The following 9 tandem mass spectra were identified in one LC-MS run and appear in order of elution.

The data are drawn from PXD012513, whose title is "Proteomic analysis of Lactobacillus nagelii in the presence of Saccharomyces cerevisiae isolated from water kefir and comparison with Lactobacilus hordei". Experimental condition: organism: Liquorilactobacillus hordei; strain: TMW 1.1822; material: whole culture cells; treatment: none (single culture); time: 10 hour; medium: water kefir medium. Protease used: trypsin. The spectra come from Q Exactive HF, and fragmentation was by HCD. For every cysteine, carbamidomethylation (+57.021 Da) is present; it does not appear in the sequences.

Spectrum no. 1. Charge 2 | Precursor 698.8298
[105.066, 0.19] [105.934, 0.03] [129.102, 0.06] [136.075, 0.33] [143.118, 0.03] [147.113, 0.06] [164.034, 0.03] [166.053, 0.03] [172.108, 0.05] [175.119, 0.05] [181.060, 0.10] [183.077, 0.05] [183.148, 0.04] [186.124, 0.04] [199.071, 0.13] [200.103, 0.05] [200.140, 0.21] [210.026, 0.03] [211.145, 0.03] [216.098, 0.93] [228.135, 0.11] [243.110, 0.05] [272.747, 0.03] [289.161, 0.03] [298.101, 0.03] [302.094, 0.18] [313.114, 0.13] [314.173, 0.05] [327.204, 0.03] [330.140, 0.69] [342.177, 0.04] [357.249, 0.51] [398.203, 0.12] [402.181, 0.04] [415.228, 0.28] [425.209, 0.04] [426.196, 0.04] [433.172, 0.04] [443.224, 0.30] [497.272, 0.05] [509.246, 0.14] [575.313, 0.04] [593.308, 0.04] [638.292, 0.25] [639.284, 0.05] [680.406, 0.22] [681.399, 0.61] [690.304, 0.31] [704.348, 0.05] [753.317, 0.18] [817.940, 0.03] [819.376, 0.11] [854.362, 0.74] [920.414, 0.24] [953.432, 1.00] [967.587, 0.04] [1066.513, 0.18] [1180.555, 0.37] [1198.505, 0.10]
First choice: SQNIVTDEGYNR as its M+1 isotope (prob. 0.99)
Formula: C57H90N18O23 | Theoretical neutral mass: 1394.6426 Da | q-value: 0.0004 | Protein match: Glucose-6-phosphate 1-dehydrogenase (zwf, A0A3S6QX85) | Neutral mass: 1395.645 Da (M+1 peak)
Marked peaks: 136.075: Imm-Y, 175.119: y1, 199.071: b2-NH3, 200.140: NI-CO internal, 216.098: b2, 228.135: NI internal, 243.110: QN internal, 289.161: y2, 313.114: b3-NH3, 327.204: NIV internal, 330.140: b3, 415.228: a4, 425.209: b4-H2O, 426.196: b4-NH3, 443.224: b4, 509.246: y4, 638.292: y5, 753.317: y6, 854.362: y7, 953.432: y8, 1066.513: y9, 1180.555: y10

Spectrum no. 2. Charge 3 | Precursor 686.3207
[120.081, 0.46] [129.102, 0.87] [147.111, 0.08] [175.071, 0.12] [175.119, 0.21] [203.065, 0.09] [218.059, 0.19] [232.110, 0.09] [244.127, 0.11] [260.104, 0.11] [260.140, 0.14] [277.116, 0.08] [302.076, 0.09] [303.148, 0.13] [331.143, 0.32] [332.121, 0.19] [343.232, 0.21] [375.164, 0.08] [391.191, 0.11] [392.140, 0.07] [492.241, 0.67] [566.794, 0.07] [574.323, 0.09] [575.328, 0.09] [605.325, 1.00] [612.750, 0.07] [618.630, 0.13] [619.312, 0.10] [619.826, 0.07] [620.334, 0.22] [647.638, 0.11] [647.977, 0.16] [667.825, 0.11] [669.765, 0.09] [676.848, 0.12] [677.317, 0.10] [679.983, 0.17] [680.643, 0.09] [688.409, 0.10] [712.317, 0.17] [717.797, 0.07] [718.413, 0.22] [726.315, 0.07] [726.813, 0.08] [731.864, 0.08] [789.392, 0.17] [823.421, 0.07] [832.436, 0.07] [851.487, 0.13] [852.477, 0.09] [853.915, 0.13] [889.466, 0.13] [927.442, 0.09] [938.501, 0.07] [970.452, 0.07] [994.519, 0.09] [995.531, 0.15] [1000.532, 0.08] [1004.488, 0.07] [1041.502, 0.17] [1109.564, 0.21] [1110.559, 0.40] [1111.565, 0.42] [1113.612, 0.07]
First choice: DSFEDKSDKDGNIITSER as its M+1 isotope (prob. 0.99)
Formula: C84H134N24O36 | Theoretical neutral mass: 2054.9393 Da | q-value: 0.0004 | Protein match: Heat-shock protein Hsp20 (BSQ49_11185, A0A3S6QRJ1) | Neutral mass: 2055.940 Da (M+1 peak)
Marked peaks: 120.081: Imm-F, 175.071: a2, 175.119: y1, 203.065: b2, 244.127: DK internal, 277.116: FE internal, 332.121: b3-H2O, 391.191: y3, 392.140: FED internal, 492.241: y4, 566.794: y10++, 605.325: y5, 612.750: b11++, 618.630: y16+++, 647.638: y17+++, 647.977: y17+++ 13C, 667.825: y12++, 669.765: b12++, 679.983: precursor-H2O+++, 717.797: b13-NH3++, 718.413: y6, 726.315: b13++, 726.813: b13++ 13C, 731.864: y13++, 789.392: y14++, 832.436: y7, 853.915: y15++, 889.466: y8, 927.442: y16++, 1004.488: y9

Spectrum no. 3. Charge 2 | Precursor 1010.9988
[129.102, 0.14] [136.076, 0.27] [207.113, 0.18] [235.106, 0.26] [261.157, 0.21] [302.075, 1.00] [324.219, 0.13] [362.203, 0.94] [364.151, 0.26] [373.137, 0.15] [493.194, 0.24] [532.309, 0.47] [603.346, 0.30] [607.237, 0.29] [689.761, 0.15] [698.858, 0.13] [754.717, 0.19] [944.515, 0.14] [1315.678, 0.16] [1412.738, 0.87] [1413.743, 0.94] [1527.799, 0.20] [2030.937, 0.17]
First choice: YAEENPNGSLNNIAGITNK as its M+2 isotope (prob. 0.95)
Formula: C85H135N25O32 | Theoretical neutral mass: 2017.9705 Da | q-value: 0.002 | Protein match: Phosphoribosylformylglycinamidine synthase subunit PurQ (purQ, A0A3S6QMZ8) | Neutral mass: 2019.983 Da (M+2 peak)
Marked peaks: 129.102: y1-H2O, 136.076: Imm-Y, 207.113: a2, 235.106: b2, 261.157: y2, 362.203: y3, 364.151: b3, 373.137: EEN internal, 493.194: b4, 532.309: y5, 603.346: y6, 607.237: b5, 944.515: y9, 1315.678: y13, 1412.738: y14, 1413.743: y14 13C

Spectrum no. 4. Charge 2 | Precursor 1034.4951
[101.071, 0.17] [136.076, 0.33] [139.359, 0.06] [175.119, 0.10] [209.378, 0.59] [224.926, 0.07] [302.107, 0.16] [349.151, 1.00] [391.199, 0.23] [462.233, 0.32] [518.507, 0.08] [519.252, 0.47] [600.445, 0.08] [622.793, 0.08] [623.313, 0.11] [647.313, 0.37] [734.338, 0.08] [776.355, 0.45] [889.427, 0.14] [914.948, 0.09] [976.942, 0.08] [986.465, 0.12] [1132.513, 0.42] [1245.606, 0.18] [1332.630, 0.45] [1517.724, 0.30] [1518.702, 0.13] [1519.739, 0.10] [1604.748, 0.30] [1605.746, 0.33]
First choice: YGQLSGQSINELEQGASER as its M+2 isotope (prob. 0.99)
Formula: C85H136N26O34 | Theoretical neutral mass: 2064.9712 Da | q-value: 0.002 | Protein match: Cysteine--tRNA ligase (cysS, A0A3S6QMX7) | Neutral mass: 2066.976 Da (M+2 peak)
Marked peaks: 101.071: Imm-Q, 136.076: Imm-Y, 175.119: y1, 349.151: b3, 391.199: y3, 462.233: b4, 519.252: y5, 623.313: y11++, 647.313: y6, 734.338: b7, 776.355: y7, 889.427: y8, 914.948: y17-NH3++, 1132.513: y10, 1245.606: y11, 1332.630: y12, 1517.724: y14, 1604.748: b15, 1605.746: b15 13C

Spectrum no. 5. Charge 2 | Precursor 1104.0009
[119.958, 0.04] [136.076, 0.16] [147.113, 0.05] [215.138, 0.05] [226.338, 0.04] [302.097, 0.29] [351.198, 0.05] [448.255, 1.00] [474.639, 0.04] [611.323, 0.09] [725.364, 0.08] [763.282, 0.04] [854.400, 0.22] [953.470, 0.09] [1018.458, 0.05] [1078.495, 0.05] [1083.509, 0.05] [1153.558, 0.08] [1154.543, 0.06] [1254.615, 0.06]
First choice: GIYGGQM[+15.9949]NNTAEVENYPGFK as its M+2 isotope (prob. 0.85)
Formula: C96H141N25O33S | Theoretical neutral mass: 2203.9844 Da | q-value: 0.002 | Neutral mass: 2205.987 Da (M+2 peak)
Marked peaks: 136.076: Imm-Y, 147.113: y1, 351.198: y3, 448.255: y4, 611.323: y5, 725.364: y6, 854.400: y7, 953.470: y8, 1153.558: y10, 1254.615: y11

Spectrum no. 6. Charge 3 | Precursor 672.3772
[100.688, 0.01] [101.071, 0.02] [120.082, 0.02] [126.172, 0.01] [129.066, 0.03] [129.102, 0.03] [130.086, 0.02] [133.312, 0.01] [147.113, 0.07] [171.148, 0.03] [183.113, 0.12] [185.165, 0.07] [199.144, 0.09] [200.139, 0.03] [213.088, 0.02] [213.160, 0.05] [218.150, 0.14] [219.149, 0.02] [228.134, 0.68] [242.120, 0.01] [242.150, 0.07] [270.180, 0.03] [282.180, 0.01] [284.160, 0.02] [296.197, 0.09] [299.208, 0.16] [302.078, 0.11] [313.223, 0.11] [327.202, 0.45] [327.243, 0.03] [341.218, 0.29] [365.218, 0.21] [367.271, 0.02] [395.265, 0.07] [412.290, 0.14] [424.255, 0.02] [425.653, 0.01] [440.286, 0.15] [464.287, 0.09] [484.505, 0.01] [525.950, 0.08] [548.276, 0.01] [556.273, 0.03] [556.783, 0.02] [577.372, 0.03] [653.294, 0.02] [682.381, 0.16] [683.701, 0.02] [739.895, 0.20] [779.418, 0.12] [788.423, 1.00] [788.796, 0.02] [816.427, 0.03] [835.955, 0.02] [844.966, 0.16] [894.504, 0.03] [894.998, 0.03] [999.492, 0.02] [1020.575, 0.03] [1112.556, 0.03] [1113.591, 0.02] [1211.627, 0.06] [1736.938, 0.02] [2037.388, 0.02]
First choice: GAVVLPN[+0.9840]GTGKDQTVIVFAK (prob. 0.98)
Formula: C91H151N23O28 | Theoretical neutral mass: 2014.1099 Da | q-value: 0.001 | Protein match: Large ribosomal subunit protein uL1 (rplA, A0A3S6QSG1) | Neutral mass: 2014.110 Da
Marked peaks: 101.071: a2, 120.082: Imm-F, 129.066: b2, 129.102: y1-H2O, 130.086: y1-NH3, 147.113: y1, 171.148: VV-CO internal, 183.113: y3++, 185.165: VL-CO internal, 199.144: VV internal, 200.139: a3, 213.088: PN[+0.9840] internal, 213.160: VL internal, 218.150: y2, 228.134: b3, 270.180: AVV internal, 299.208: a4, 327.202: b4, 365.218: y3, 412.290: a5, 440.286: b5, 464.287: y4, 556.273: PN[+0.9840]GTGK internal, 577.372: y5, 682.381: y13++, 739.895: y14++, 779.418: y15-H2O++, 788.423: y15++, 835.955: y16-H2O++, 844.966: y16++, 894.504: y17++, 894.998: y17++ 13C, 1020.575: y9

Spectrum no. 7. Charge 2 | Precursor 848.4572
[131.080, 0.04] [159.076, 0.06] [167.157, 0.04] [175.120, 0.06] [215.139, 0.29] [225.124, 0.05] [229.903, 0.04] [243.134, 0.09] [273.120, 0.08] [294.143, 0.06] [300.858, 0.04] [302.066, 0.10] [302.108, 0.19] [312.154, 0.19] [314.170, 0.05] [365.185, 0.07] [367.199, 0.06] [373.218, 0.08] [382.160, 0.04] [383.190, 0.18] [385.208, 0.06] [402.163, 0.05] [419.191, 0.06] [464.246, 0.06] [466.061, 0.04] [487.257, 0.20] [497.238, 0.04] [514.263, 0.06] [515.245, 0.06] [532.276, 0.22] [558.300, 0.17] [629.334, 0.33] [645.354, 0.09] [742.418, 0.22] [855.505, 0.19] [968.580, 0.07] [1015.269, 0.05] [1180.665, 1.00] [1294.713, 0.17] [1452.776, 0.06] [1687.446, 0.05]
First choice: EISANPDLLIAANPTR as its M+1 isotope (prob. 0.99)
Formula: C73H123N21O25 | Theoretical neutral mass: 1693.8999 Da | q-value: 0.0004 | Protein match: Heme ABC transporter ATP-binding protein (BSQ49_11375, A0A3Q8CAG3) | Neutral mass: 1694.900 Da (M+1 peak)
Marked peaks: 131.080: SA-CO internal, 159.076: SA internal, 175.120: y1, 215.139: a2, 225.124: b2-H2O, 243.134: b2, 273.120: SAN internal, 312.154: b3-H2O, 373.218: y3, 383.190: b4-H2O, 487.257: y4, 497.238: b5-H2O, 515.245: b5, 558.300: y5, 629.334: y6, 742.418: y7, 855.505: y8, 968.580: y9, 1180.665: y11, 1294.713: y12, 1452.776: y14

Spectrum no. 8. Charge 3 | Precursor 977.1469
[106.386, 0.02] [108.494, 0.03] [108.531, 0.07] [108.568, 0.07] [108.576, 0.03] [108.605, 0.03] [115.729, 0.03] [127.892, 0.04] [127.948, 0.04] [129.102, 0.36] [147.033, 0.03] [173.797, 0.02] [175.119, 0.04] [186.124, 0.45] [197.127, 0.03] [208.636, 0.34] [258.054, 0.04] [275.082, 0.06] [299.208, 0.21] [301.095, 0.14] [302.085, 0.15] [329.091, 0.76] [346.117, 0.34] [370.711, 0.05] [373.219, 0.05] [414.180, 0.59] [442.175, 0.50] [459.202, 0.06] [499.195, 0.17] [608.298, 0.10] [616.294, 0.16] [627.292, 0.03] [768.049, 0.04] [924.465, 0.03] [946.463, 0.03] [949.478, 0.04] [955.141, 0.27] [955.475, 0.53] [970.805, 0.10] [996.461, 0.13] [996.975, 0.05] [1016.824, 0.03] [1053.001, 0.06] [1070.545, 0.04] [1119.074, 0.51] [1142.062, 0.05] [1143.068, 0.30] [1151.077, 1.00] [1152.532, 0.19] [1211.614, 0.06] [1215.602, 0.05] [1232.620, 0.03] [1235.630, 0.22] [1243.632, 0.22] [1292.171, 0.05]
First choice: CNAIGKPVITATQMLDSMQENPRPTR as its M+1 isotope (prob. 0.90)
Formula: C121H206N38O40S3 | Theoretical neutral mass: 2927.4416 Da | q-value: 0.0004 | Protein match: Pyruvate kinase (BSQ49_06445, A0A3Q8CXL4) | Neutral mass: 2928.419 Da (M+1 peak)
Marked peaks: 175.119: y1, 258.054: b2-NH3, 275.082: b2, 299.208: IGK internal, 329.091: b3-NH3, 346.117: b3, 370.711: y6++, 373.219: y3, 442.175: b4-NH3, 459.202: b4, 499.195: b5-NH3, 608.298: y10++, 627.292: b6-NH3, 1143.068: y20++, 1235.630: y22++, 1292.171: y23++

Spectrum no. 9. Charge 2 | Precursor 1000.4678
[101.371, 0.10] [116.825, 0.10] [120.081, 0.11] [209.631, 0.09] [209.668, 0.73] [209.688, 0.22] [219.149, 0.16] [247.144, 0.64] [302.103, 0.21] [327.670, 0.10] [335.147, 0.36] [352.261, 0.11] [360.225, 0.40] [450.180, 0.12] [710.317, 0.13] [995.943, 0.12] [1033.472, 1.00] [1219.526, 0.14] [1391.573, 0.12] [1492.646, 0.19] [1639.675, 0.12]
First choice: FVLFTN[+0.9840]GGEPPELFDCR as its M+1 isotope (prob. 0.90)
Formula: C91H131N21O28S | Theoretical neutral mass: 1997.9193 Da | Protein match: Carbohydrate kinase PfkB domain-containing protein (BSQ49_12375, A0A3Q8CAV6) | Neutral mass: 1998.921 Da (M+1 peak)
Marked peaks: 120.081: Imm-F, 219.149: a2, 247.144: b2, 335.147: y2, 360.225: b3, 450.180: y3, 710.317: y5, 1033.472: y8, 1219.526: y10, 1391.573: y12, 1492.646: y13, 1639.675: y14